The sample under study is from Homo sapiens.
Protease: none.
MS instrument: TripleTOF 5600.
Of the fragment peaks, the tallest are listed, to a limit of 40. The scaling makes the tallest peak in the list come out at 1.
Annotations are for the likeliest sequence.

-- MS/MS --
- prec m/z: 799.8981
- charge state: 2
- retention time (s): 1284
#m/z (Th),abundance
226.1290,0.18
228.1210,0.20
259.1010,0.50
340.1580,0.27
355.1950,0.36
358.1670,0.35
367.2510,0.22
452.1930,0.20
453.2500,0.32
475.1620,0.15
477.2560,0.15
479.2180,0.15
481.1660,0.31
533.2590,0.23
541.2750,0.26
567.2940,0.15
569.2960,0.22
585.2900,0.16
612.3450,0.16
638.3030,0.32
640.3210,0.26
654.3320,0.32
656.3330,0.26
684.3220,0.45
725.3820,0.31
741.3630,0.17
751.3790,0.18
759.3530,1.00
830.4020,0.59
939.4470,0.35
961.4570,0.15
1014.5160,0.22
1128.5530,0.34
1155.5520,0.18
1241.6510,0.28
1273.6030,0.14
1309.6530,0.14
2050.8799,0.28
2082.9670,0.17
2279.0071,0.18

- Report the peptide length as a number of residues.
  The peptide has 15 residues.

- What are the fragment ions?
  533.2590 y5, 759.3530 y7, 830.4020 y8, 1014.5160 y10, 1128.5530 y11, 1241.6510 y12, 259.1010 b2, 358.1670 b3, 585.2900 b5, 656.3330 b6, 1309.6530 b12, 741.3630 y7-H2O, 340.1580 b3-H2O, 453.2500 b4-H2O, 567.2940 b5-H2O, 638.3030 b6-H2O, 751.3790 b7-H2O, 355.1950 int(PEK), 569.2960 int(PEKDV), 684.3220 int(PEKDVD)

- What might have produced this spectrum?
  1. EEVINAIAPEKDVDG, probability 99%

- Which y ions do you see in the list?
  y5, y7, y8, y10, y11 and y12.

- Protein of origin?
  C-1-tetrahydrofolate synthase, cytoplasmic (MTHFD1, P11586), residues 112 to 126.